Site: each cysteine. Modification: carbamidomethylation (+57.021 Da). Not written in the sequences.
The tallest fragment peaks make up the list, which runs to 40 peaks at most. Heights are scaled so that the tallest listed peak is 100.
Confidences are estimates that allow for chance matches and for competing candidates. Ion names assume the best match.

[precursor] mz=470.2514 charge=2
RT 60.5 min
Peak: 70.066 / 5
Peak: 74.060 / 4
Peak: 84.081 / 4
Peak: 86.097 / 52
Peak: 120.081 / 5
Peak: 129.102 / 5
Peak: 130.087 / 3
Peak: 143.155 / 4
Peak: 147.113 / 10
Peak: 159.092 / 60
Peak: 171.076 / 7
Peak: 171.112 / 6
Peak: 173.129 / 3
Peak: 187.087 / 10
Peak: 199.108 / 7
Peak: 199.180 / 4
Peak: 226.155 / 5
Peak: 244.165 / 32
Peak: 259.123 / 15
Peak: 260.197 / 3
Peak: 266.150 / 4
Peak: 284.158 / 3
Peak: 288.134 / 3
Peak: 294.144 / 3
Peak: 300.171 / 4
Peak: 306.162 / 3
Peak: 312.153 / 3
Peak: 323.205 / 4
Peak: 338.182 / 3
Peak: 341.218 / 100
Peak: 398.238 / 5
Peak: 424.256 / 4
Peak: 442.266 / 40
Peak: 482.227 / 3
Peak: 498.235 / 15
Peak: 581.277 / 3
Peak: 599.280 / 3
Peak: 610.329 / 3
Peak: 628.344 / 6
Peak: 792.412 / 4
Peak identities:
147.113 → y(1)
244.165 → y(2)
341.218 → y(3)
442.266 → y(4)
628.344 → y(5)
312.153 → b(3)
498.235 → b(4)
599.280 → b(5)
129.102 → y(1)-H2O
130.087 → y(1)-NH3
226.155 → y(2)-H2O
323.205 → y(3)-H2O
424.256 → y(4)-H2O
610.329 → y(5)-H2O
306.162 → y(5)-NH3²⁺
294.144 → b(3)-H2O
581.277 → b(5)-H2O
171.076 → a(2)
284.158 → a(3)
171.112 → int TP-CO
199.108 → int TP
288.134 → int WT
300.171 → int LW
70.066 → immonium P
74.060 → immonium T
84.081 → immonium K-NH3
86.097 → immonium L/I
159.092 → immonium W
Best hit: [-17.0265]-QSLWTPPK (firm)
Modified residues: cyclisation to pyroglutamate on the N-terminus
Molecular formula: C45H66N10O12
Calculated mass: 938.4862 Da
Mass error: +2.2 ppm
Matched intensity: 86%
Organism: Sordaria macrospora
Measured neutral mass: 938.488 Da
Stretches of unproven order: Q1-L3

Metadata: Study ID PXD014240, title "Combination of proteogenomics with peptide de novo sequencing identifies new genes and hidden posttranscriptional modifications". organism=Sordaria macrospora. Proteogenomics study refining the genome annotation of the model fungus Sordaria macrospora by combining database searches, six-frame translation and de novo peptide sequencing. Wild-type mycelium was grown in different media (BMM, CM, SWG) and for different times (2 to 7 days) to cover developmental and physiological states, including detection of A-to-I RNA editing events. The sample: strain: R19027 (wild type); genotype: wild type; genome: PRJNA391581; material: mycelium; time: 7 days; medium: BMM liquid medium; method: trypsin digestion, pH 8. The enzyme used for digestion was trypsin.